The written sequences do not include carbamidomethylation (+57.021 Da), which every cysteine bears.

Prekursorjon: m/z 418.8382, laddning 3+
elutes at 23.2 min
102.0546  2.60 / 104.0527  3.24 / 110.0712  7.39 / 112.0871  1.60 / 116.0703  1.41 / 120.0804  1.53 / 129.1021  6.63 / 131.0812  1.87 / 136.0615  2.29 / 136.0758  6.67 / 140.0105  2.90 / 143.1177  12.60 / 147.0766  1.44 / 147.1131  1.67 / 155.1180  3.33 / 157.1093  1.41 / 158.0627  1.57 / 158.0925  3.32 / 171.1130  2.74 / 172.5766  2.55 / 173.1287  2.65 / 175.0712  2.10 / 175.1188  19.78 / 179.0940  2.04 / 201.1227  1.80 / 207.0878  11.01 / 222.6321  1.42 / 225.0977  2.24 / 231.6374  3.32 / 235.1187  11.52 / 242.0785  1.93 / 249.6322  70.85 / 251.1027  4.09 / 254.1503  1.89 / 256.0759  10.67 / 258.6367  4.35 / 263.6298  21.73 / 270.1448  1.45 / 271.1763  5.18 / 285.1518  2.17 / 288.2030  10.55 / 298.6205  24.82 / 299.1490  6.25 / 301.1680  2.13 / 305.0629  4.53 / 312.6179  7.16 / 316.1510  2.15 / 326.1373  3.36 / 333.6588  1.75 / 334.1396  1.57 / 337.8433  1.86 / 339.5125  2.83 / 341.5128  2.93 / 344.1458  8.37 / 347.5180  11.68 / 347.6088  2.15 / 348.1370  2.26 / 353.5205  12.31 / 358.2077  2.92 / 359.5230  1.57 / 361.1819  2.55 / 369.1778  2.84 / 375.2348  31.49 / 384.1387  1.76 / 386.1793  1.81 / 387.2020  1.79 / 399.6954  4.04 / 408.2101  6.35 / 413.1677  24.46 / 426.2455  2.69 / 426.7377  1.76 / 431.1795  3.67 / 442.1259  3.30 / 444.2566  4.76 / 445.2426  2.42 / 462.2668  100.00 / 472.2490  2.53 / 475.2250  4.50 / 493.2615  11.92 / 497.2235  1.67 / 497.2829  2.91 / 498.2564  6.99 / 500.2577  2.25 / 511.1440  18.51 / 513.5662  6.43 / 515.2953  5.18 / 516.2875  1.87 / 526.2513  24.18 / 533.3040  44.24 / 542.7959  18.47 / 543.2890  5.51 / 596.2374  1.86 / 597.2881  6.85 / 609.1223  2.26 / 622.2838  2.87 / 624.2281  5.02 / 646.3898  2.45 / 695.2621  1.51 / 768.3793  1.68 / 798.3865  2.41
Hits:
1) S[Phospho]HHS[Phospho]LASSLR | 0.99
Modifications: phosphorylation on S1 and phosphorylation on S4
Formula: C45H77N17O21P2
Bond coverage: 8 of 9
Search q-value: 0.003
From protein: Segment polarity protein dishevelled homolog DVL-3 (DVL3, Q92997)
Neutral mass: 1253.493 Da
Stretches of unproven order: S1-H2
What each peak is:
- immonium H, 110.0712
- immonium R-NH3, 112.0871
- a1, 140.0105
- int. SS-CO, 147.0766
- y1-H2O, 157.1093
- y1-NH3, 158.0925
- b3-H3PO4++, 172.5766
- int. SL-CO, 173.1287
- int. SS, 175.0712
- y1, 175.1188
- int. SL, 201.1227
- b2-H3PO4, 207.0878
- y4-H2O++, 222.6321
- y4++, 231.6374
- b4-H3PO4++, 256.0759
- y2-NH3, 271.1763
- y2, 288.2030
- b2, 305.0629
- b5-H3PO4++, 312.6179
- b3-H3PO4, 344.1458
- b6-H3PO4++, 348.1370
- y3-NH3, 358.2077
- y3, 375.2348
- precursor-H3PO4+++, 386.1793
- precursor-NH3+++, 413.1677
- y8-H3PO4++, 426.7377
- b3, 442.1259
- y4-H2O, 444.2566
- y4-NH3, 445.2426
- y4, 462.2668
- b4-H3PO4, 511.1440
- y5-H2O, 515.2953
- y5, 533.3040
- b4, 609.1223
- b5-H3PO4, 624.2281
- y6, 646.3898
- b6-H3PO4, 695.2621

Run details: In terms of species, the sample is from Homo sapiens. Digestion: trypsin. Mass spectrometer: LTQ Orbitrap Elite. Fragmentation method: HCD.